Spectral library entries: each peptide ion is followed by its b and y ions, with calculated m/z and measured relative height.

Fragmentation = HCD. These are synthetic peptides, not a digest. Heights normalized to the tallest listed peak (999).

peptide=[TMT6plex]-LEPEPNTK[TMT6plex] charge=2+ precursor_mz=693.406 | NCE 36
343.254 460 b1
344.713 40 y4^2
376.276 210 y1
472.297 999 b2
477.323 170 y2
569.350 40 b3
591.366 30 y3
688.419 849 y4
698.392 320 b4
817.462 30 y5
909.488 50 b6
914.514 959 y6
1010.536 40 b7
1043.557 180 y7

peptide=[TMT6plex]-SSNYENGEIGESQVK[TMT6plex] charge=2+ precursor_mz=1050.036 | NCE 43
317.202 559 b1
376.276 999 y1
404.234 450 b2
475.344 529 y2
518.277 939 b3
603.403 130 y3
681.341 380 b4
690.435 300 y4
810.383 500 b5
819.477 60 y5
876.499 210 y6
924.426 230 b6
981.448 260 b7
989.583 80 y7
1110.490 340 b8
1280.596 50 b10

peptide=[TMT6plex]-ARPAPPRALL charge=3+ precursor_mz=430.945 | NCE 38
132.102 261 y1
229.158 695 b2^2
245.186 87 y2
277.684 58 b3^2
301.207 203 b1
313.203 521 b4^2
333.719 203 y6^2
361.729 275 b5^2
410.256 87 b6^2
457.308 116 b2
472.324 58 y4
488.306 43 b7^2
495.814 29 y9^2
523.825 14 b8^2
569.377 637 y5
580.367 159 b9^2
625.398 43 b4
666.430 999 y6
737.467 116 y7
834.520 492 y8

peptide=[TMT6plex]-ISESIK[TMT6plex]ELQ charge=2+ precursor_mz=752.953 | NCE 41
147.076 30 y1
343.254 709 b1
430.286 360 b2
558.855 340 b6^2
559.329 679 b3
623.376 889 b7^2
646.361 999 b4
679.918 280 b8^2
746.461 470 y4
759.445 440 b5
859.545 140 y5
946.577 200 y6
1075.620 90 y7
1162.652 340 y8

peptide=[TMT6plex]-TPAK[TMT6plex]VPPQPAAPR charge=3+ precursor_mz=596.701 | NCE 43
175.119 240 y1
256.153 80 y5^2
272.172 260 y2
331.218 669 b1
343.209 100 y3
368.709 30 y7^2
414.246 50 y4
417.235 150 y8^2
428.786 999 b4^2
478.321 969 b5^2
499.308 100 b3
511.299 529 y5
526.847 60 b6^2
639.403 240 b8^2
645.398 50 y10^2
680.917 30 y11^2
723.448 20 b10^2
729.443 290 y12^2
736.410 300 y7
807.493 10 b12^2
833.463 899 y8
856.566 120 b4
932.531 130 y9
955.634 50 b5
1457.879 10 y12

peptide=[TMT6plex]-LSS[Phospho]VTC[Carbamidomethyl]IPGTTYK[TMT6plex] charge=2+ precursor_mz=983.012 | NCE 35
343.254 320 b1
376.276 420 y1
430.286 150 b2
539.339 160 y2
640.387 110 y3
798.456 60 y5
895.509 999 y6
957.431 40 b6
1008.593 80 y7
1070.516 40 b7
1168.623 80 y8
1269.671 80 y9
1368.740 30 y10

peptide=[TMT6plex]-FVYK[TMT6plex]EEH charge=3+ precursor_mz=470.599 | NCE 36
156.077 999 y1
285.119 70 y2
377.239 210 b1
467.745 40 y5^2
476.307 370 b2
498.818 460 b4^2
517.279 60 y6^2
563.339 599 b5^2
627.860 420 b6^2
639.370 130 b3
771.420 50 y4
934.483 80 y5

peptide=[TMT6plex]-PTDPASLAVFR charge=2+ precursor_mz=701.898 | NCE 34
175.119 490 y1
428.271 60 b2
492.293 30 y4
543.298 899 b3
605.377 30 y5
692.409 260 y6
711.387 40 b5
798.419 70 b6
860.499 999 y8
911.504 30 b7
975.526 50 y9
982.541 100 b8
1076.573 30 y10
1081.609 60 b9
1228.677 90 b10

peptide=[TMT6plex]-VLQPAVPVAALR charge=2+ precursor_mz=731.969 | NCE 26
175.119 200 y1
288.203 10 y2
329.239 629 b1
359.240 20 y3
430.277 10 y4
442.323 480 b2
447.282 10 y9^2
529.346 20 y5
570.381 999 b3
626.398 170 y6
667.434 10 b4
725.467 30 y7
738.471 60 b5
837.540 290 b6
893.557 809 y9
1021.615 220 y10
1104.698 20 b9
1134.699 360 y11
1175.735 30 b10
1288.819 60 b11

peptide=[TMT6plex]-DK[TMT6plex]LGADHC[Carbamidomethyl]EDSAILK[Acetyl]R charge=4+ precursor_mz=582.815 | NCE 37
175.119 120 y1
345.224 40 y2
351.731 20 b2^2
399.233 70 b7^3
408.273 20 b3^2
436.784 20 b4^2
452.576 100 b8^3
458.309 180 y3
472.302 40 b5^2
495.590 80 b9^3
529.816 999 b6^2
533.933 220 b10^3
562.943 80 b11^3
571.393 170 y4
598.345 290 b7^2
635.814 20 y10^2
642.430 110 y5
729.462 180 y6
843.911 20 b11^2
844.489 190 y7
973.531 110 y8
1058.625 20 b6
1133.562 50 y9

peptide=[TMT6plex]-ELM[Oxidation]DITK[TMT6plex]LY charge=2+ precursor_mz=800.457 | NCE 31
359.213 724 b1
472.297 469 b2
652.423 316 y3
653.378 764 b7^2
709.920 877 b8^2
734.359 510 b4
753.471 540 y4
847.443 163 b5
866.555 999 y5
948.491 133 b6
981.582 387 y6
1128.617 163 y7
1241.701 133 y8

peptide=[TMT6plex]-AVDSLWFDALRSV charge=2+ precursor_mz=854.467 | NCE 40
118.086 20 y1
205.118 50 y2
301.207 639 b1
361.219 80 y3
400.276 250 b2
474.303 60 y4
515.303 739 b3
545.341 999 y5
602.335 410 b4
660.367 70 y6
715.419 639 b5
752.411 20 b11^2
807.436 60 y7
901.498 210 b6
993.515 70 y8
1048.567 40 b7
1106.599 30 y9
1163.593 160 b8
1193.631 240 y10
1234.631 40 b9
1308.658 80 y11
1407.727 40 y12

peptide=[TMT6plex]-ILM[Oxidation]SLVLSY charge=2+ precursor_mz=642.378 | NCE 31
182.081 324 y1
269.113 310 y2
343.254 28 b1
382.197 42 y3
456.338 56 b2
603.374 98 b3
690.406 535 b4
803.490 788 b5
902.558 999 b6
1015.642 267 b7

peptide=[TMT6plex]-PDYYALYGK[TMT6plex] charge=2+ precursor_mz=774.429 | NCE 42
376.276 150 y1
433.297 300 y2
442.250 999 b2
596.361 270 y3
605.313 300 b3
709.445 120 y4
768.377 310 b4
780.482 100 y5
839.414 330 b5
943.545 50 y6
952.498 100 b6
1106.608 40 y7
1115.561 20 b7
1172.583 10 b8
1221.635 10 y8